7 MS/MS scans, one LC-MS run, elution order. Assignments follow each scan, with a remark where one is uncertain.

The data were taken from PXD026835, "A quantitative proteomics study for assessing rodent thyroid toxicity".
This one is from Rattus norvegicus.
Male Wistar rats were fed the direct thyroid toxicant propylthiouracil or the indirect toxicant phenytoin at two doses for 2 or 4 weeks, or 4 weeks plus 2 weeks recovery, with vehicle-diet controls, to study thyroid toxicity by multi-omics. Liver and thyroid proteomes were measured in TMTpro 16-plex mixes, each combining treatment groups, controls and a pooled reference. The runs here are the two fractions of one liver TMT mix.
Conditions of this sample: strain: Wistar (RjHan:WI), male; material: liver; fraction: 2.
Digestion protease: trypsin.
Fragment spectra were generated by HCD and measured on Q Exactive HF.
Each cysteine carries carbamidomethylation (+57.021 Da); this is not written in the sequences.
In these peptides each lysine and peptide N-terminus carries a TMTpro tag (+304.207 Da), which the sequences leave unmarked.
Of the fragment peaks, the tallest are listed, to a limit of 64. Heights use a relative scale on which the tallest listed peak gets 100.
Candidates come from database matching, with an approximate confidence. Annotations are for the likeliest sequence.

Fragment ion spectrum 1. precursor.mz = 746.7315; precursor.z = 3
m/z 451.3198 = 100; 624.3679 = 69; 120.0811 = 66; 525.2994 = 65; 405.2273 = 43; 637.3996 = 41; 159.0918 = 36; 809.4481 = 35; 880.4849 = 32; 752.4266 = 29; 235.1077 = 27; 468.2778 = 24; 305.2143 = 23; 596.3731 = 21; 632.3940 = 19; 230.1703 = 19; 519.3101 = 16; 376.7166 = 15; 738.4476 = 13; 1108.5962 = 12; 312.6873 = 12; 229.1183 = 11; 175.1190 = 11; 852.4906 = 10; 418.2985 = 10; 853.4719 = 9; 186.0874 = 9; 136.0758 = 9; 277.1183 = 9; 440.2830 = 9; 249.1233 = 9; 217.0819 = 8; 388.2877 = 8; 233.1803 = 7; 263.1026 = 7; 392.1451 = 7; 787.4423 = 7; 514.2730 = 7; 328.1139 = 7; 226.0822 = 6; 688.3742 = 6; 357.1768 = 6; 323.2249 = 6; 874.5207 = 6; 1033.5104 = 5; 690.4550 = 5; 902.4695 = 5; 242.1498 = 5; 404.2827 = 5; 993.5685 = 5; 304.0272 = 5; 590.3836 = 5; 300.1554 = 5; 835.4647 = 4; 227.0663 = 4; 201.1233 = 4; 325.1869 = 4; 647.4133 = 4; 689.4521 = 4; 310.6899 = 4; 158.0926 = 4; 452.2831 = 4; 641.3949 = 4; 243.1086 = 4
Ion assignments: 451.3198: y1; 624.3679: b3; 120.0811: Imm-F; 525.2994: b2; 637.3996: y2; 159.0918: Imm-W; 809.4481: b5; 880.4849: b6; 752.4266: b4; 235.1077: internal-DF-CO; 468.2778: b1; 305.2143: tag ion; 596.3731: a3; 738.4476: y3; 1108.5962: b8; 229.1183: internal-LD; 852.4906: a6; 853.4719: y4; 186.0874: internal-QG; 136.0758: Imm-Y; 277.1183: internal-FE; 440.2830: a1; 249.1233: internal-FE-CO; 217.0819: internal-DT; 263.1026: internal-DF; 392.1451: internal-DFE; 357.1768: internal-GALD; 242.1498: internal-GAL; 993.5685: b7; 300.1554: internal-ALD; 835.4647: y4-H2O; 201.1233: internal-LD-CO; 310.6899: y2-NH3 2+; 158.0926: internal-QG-CO
Candidate peptides: {"YGVQGALDFEDTWK with an M+1 precursor": "secure"}
Modifications: only the fixed ones
Chemical formula: C91[13C]14H155N19[15N]4O30
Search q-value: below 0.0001
Source protein: Phytanoyl-CoA dioxygenase, peroxisomal (Phyh, P57093)
Precursor neutral mass: 2237.173 Da (M+1 peak)

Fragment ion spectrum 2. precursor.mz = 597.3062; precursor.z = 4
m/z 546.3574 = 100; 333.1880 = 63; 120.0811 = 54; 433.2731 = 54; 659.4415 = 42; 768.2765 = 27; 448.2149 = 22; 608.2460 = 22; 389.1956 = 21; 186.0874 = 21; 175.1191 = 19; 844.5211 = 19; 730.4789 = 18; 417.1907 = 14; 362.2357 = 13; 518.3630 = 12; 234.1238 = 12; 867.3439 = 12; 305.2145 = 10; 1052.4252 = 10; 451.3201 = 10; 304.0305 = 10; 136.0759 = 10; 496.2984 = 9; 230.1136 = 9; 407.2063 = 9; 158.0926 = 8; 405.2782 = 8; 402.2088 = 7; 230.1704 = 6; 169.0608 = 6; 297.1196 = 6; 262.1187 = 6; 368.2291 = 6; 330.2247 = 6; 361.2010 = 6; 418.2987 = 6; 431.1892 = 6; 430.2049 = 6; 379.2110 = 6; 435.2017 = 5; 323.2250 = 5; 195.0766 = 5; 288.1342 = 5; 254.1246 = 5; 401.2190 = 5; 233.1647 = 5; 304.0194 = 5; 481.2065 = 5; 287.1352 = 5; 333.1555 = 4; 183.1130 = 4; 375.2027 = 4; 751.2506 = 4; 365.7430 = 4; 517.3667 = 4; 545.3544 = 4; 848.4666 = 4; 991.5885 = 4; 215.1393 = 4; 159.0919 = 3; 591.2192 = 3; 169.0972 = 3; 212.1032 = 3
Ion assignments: 546.3574: b3; 333.1880: y3; 120.0811: Imm-F; 433.2731: b2; 659.4415: b4; 768.2765: y6; 448.2149: y4; 608.2460: y5; 186.0874: internal-AN; 175.1191: y1; 844.5211: b6; 730.4789: b5; 362.2357: b1; 518.3630: a3; 234.1238: internal-NF-CO; 867.3439: y7; 305.2145: tag ion; 1052.4252: y9; 230.1136: internal-TQ; 158.0926: y1-NH3; 405.2782: a2; 262.1187: internal-NF; 431.1892: y4-NH3; 430.2049: y4-H2O; 287.1352: internal-TQG; 333.1555: internal-ANF; 375.2027: internal-NFL; 751.2506: y6-NH3; 991.5885: b7; 215.1393: internal-LT; 591.2192: y5-NH3; 212.1032: internal-TQ-H2O
Candidate peptides: {"GALLANFLTQGQVCCN(deam)GTR with an M+1 precursor": "probable"}
Modifications: deamidation on N16
Chemical formula: C94[13C]7H166N28[15N]2O32S2
Source protein: 4-trimethylaminobutyraldehyde dehydrogenase (Aldh9a1, Q9JLJ3)
Precursor neutral mass: 2385.196 Da (M+1 peak)

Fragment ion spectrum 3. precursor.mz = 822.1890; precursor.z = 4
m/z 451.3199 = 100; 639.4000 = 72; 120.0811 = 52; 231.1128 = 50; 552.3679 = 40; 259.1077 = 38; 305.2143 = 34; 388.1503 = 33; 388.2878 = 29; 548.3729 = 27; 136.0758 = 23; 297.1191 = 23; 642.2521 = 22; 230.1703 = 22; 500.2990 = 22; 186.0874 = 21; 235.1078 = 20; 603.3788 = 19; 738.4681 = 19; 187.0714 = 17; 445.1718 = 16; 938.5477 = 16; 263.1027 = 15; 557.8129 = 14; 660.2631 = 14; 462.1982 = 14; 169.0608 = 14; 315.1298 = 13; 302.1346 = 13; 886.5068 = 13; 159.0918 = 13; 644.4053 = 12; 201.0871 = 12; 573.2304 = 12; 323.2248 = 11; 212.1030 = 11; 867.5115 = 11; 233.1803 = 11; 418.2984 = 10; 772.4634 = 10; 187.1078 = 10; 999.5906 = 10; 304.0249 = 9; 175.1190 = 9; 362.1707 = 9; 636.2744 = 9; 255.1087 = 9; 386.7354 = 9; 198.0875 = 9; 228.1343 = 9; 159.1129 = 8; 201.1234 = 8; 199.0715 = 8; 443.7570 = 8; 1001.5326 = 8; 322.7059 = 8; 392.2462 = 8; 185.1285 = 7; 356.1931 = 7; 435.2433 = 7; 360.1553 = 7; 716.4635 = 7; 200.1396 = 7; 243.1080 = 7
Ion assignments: 451.3199: y1; 120.0811: Imm-F; 305.2143: tag ion; 886.5068: b5; 644.4053: b3; 418.2984: b1; 1001.5326: b6
Candidate peptides: {"IEPELDGSSAVTSHDSSTN(deam)GLIGFIK with an M+2 precursor": "outside chance"}
Precursor neutral mass: 3284.727 Da (M+2 peak)

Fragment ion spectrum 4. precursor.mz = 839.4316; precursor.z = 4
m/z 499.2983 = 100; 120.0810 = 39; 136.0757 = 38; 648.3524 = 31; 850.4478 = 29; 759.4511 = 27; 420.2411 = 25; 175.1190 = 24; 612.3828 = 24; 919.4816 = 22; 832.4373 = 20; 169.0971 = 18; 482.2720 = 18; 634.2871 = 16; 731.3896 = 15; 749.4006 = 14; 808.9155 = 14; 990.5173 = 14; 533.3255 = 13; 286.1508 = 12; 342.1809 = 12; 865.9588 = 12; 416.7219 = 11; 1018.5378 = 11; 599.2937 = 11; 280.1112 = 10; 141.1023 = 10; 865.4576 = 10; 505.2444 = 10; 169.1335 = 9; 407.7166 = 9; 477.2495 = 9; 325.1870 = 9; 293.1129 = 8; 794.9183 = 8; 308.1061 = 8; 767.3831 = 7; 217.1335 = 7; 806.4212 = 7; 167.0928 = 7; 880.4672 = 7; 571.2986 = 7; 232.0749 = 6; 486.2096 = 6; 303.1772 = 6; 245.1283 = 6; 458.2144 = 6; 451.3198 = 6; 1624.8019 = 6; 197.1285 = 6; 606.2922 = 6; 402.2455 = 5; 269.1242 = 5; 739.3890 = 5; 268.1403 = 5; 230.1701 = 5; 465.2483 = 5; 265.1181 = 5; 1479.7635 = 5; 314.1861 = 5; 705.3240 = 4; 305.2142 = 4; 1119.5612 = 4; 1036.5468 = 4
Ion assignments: 499.2983: y4; 120.0810: Imm-F; 136.0757: Imm-Y; 648.3524: b3; 850.4478: b5; 759.4511: y6; 420.2411: b1; 175.1190: y1; 612.3828: y5; 919.4816: y7; 832.4373: b5-H2O; 169.0971: internal-PA; 482.2720: y4-NH3; 634.2871: internal-PPFYE; 731.3896: b4-H2O; 749.4006: b4; 808.9155: b13 2+; 990.5173: y8; 533.3255: b2; 286.1508: y2-NH3; 342.1809: internal-PPF; 865.9588: b14 2+ 13C; 1018.5378: b7; 280.1112: internal-CF-CO; 141.1023: internal-PA-CO; 865.4576: b14 2+; 505.2444: internal-PPFY; 169.1335: internal-PV-CO; 325.1870: internal-PVQ; 293.1129: internal-YE; 308.1061: internal-CF; 217.1335: internal-PF-CO; 232.0749: internal-AC; 303.1772: y2; 245.1283: internal-PF; 197.1285: internal-PV; 402.2455: y3; 265.1181: internal-YE-CO; 1479.7635: b12; 705.3240: internal-PPFYEA; 305.2142: tag ion; 1119.5612: y9
Candidate peptides: {"DIDTTPAISGFGHLPPFYEACFIPVQR with an M+2 precursor": "secure"}
Modifications: only the fixed ones
Chemical formula: C149[13C]7H231N35[15N]2O43S
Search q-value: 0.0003
Source protein: Cytochrome P450 2C11 (Cyp2c11, P08683)
Precursor neutral mass: 3353.697 Da (M+2 peak)

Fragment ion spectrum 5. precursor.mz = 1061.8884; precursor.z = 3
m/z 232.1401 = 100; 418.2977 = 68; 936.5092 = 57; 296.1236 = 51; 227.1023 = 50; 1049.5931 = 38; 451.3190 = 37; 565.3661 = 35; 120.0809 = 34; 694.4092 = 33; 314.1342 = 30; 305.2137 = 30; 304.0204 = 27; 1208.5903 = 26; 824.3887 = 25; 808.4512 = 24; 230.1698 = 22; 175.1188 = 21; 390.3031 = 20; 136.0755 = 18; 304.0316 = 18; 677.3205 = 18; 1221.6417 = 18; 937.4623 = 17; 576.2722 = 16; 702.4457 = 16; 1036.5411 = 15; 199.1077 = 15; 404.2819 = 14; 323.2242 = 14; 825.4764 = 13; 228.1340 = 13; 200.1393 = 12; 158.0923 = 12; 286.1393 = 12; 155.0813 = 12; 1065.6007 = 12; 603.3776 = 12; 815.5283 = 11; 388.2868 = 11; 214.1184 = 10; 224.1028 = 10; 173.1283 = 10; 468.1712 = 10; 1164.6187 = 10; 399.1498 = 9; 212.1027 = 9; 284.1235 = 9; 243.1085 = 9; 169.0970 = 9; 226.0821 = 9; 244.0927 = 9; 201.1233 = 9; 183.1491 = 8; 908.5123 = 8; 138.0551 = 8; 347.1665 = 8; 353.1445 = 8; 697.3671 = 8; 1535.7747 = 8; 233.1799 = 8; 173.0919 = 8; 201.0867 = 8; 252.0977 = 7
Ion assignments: 232.1401: y2; 418.2977: b1; 936.5092: b5; 296.1236: internal-PES-H2O; 227.1023: internal-PE; 1049.5931: b6; 565.3661: b2; 120.0809: Imm-F; 694.4092: b3; 314.1342: internal-PES; 305.2137: tag ion; 1208.5903: y12; 824.3887: y8; 808.4512: b4; 175.1188: y1; 390.3031: a1; 677.3205: y7; 1221.6417: b8; 576.2722: y6; 1036.5411: y10; 199.1077: internal-PE-CO; 228.1340: internal-NI; 200.1393: internal-NI-CO; 158.0923: y1-NH3; 286.1393: internal-LN(deam)G; 155.0813: internal-GP; 214.1184: internal-VN; 173.1283: internal-SI-CO; 1164.6187: b7; 399.1498: internal-N(deam)GPE; 284.1235: internal-GPE; 243.1085: internal-NQ; 226.0821: internal-EN-H2O; 244.0927: internal-EN; 201.1233: internal-SI; 908.5123: a5; 347.1665: y3; 173.0919: internal-TA
Candidate peptides: {"LFENQLN(deam)GPESIVNIGDVLFTGTADGR with an M+2 precursor": "probable"}
Modifications: deamidation on N7
Chemical formula: C134[13C]7H222N34[15N]2O47
Precursor neutral mass: 3182.643 Da (M+2 peak)

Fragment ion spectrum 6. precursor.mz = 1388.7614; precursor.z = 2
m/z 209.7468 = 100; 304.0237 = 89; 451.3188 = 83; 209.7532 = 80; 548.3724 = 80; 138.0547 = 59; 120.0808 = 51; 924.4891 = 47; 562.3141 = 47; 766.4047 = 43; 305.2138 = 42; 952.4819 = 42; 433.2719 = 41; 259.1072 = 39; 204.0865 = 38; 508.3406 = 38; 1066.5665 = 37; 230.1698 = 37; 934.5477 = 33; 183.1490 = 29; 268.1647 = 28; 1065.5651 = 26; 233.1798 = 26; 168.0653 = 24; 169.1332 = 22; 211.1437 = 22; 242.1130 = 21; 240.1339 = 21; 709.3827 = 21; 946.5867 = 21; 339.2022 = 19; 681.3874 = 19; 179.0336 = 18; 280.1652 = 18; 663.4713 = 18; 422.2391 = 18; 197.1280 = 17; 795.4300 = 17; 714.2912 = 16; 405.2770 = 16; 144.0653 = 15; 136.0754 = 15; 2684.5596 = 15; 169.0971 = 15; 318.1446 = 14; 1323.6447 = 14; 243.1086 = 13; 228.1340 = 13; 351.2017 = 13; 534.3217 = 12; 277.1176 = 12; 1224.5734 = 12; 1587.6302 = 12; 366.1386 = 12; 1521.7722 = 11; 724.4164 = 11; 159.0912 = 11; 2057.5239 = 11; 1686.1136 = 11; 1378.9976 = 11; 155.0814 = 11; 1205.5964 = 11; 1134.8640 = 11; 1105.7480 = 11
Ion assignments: 451.3188: y1; 120.0808: Imm-F; 924.4891: a5; 562.3141: b2; 766.4047: b4; 305.2138: tag ion; 952.4819: b5; 433.2719: b1; 508.3406: y2; 1066.5665: b6 13C; 934.5477: y6; 1065.5651: b6; 709.3827: b3; 681.3874: a3; 405.2770: a1; 136.0754: Imm-Y; 318.1446: internal-GYP; 534.3217: a2; 724.4164: y4; 159.0912: Imm-W
Candidate peptides: {"QEFGWIIPTLMGYPLSEGK with an M+2 precursor": "secure"}
Modifications: only the fixed ones
Chemical formula: C118[13C]14H202N24[15N]4O34S
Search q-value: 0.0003
Source protein: Carboxylesterase 1D (Ces1d, P16303)
Precursor neutral mass: 2775.508 Da (M+2 peak)

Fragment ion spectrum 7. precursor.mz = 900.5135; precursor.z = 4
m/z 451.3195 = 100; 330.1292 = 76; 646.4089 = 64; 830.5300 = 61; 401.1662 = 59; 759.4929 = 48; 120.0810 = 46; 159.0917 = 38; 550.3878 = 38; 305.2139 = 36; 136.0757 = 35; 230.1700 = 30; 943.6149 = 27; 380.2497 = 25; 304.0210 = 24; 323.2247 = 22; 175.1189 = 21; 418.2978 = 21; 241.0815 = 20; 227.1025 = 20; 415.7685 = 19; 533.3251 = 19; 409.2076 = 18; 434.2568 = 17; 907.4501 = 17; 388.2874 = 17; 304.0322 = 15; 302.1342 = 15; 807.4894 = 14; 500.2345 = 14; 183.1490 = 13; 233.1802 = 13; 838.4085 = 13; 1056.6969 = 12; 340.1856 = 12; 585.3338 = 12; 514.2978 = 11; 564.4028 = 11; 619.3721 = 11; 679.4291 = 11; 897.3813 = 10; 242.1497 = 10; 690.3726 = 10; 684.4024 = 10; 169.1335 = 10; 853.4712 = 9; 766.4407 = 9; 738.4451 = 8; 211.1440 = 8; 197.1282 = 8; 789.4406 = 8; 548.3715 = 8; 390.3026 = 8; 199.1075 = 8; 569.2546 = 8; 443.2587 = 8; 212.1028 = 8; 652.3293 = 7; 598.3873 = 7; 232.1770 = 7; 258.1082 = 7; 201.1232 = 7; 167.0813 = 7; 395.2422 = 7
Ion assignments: 451.3195: y1; 646.4089: b3; 830.5300: b5; 759.4929: b4; 159.0917: Imm-W; 550.3878: y2; 305.2139: tag ion; 136.0757: Imm-Y; 943.6149: b6; 533.3251: b2; 434.2568: b1; 807.4894: y4; 1056.6969: b7; 340.1856: internal-LPE; 679.4291: y3; 395.2422: y4-H2O 2+
Candidate peptides: {"EVLLALLPELSIPAHQNYADWLQEVK with an M+1 precursor": "probable"}
Modifications: only the fixed ones
Chemical formula: C155[13C]14H267N35[15N]4O46
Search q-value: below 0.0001
Source protein: Ribosome-binding protein 1 (Rrbp1, F1M853)
Precursor neutral mass: 3598.025 Da (M+1 peak)